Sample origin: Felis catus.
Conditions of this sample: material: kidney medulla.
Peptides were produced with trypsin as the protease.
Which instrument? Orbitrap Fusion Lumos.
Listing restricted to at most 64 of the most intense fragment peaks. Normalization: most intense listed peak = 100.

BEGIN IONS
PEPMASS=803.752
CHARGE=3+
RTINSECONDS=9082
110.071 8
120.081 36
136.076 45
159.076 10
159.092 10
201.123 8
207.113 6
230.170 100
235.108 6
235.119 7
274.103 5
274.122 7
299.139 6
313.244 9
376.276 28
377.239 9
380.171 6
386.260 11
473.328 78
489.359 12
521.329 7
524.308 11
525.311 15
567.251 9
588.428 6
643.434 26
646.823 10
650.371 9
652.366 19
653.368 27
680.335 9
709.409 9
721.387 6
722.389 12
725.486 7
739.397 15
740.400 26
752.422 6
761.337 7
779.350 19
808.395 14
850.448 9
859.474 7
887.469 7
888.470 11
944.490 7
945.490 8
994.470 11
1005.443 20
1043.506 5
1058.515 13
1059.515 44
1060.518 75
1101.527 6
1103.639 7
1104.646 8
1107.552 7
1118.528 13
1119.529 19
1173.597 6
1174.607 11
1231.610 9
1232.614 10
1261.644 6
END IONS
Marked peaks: 376.276 (y1 +K[TMT6plex]) | 473.328 (y2 +P) | 643.434 (y4 +GL) | 567.251 (b5) | 680.335 (b6 +I) | 808.395 (b7 +Q) | 994.470 (b8 +W) | 1107.552 (b9 +L) | 646.823 (b11++ +NA) | 761.337 (b13-NH3++) | 110.071 (H immonium) | 159.092 (W immonium) | 230.170 (tag ion)
Leading candidate: HTDNVIQWLNAMDDIGLPK[TMT6plex] (99%)
Mods: a TMT 6/10/11-plex tag on K19 | Chemical formula: C104[13C]4H170N27[15N]O32S | Calculated mass: 2408.2361 Da | Backbone bonds with an ion: 9 of 18 | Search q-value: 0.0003 | Precursor neutral mass: 2408.234 Da | Stretches of unproven order: H1-V5, N10-A11, M12-I15, G16-L17